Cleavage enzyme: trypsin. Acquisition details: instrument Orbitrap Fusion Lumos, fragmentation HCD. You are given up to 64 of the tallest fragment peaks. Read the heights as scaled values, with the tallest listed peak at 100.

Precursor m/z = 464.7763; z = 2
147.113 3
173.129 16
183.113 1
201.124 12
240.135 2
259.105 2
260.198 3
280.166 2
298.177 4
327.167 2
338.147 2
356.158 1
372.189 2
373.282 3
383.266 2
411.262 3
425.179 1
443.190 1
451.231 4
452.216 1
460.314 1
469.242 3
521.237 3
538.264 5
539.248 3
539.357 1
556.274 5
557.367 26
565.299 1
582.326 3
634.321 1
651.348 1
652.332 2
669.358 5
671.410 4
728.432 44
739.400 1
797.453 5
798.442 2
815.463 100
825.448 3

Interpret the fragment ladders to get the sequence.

Precursor m/z 464.7763 at 2+ works out to 927.538 Da neutral mass.

y ladder as read from the C-terminus, with water plus a proton (19.018) as the base:
y1 147.113: +128.095 = K
y2 260.198: +113.085 = L/I
y3 373.282: +113.084 = L/I
y4 460.314: +87.032 = S
y5 557.367: +97.053 = P
y6 671.410: +114.043 = N
y7 728.432: +57.022 = G
y8 815.463: +87.031 = S
Gap between the last y ion and the whole peptide (MH+): 113.08 = L/I

b ions: N-terminus first, starting mass one proton (1.007):
b2 201.124: +200.117 = a mass that would fit L/I + S, or T + V
b4 372.189: +171.065 = a mass that would fit G + N
b5 469.242: +97.053 = P
b6 556.274: +87.032 = S
b7 669.358: +113.084 = L/I
Taking water and the last b ion from MH+ leaves 241.18 = a mass that would fit K + L/I

For the matched peptide, ISGNPSLIK, the calculated mass is 927.539 Da. Telling L from I takes more than these masses.

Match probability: 0.99
Fragment ions: y1 (147.113), a2 (173.129), b2-H2O (183.113), b2 (201.124), b3-H2O (240.135), internal SGN (259.105), y2 (260.198), internal PSL-H2O (280.166), internal PSL (298.177), internal SGNP (356.158), b4 (372.189), y3 (373.282), internal PSLI (411.262), b5-H2O (451.231), b5-NH3 (452.216), y4 (460.314), b5 (469.242), b6-H2O (538.264), b6-NH3 (539.248), y5-H2O (539.357), b6 (556.274), y5 (557.367), b7-H2O (651.348), b7-NH3 (652.332), b7 (669.358), y6 (671.410), y7 (728.432), y8-H2O (797.453), y8-NH3 (798.442), y8 (815.463)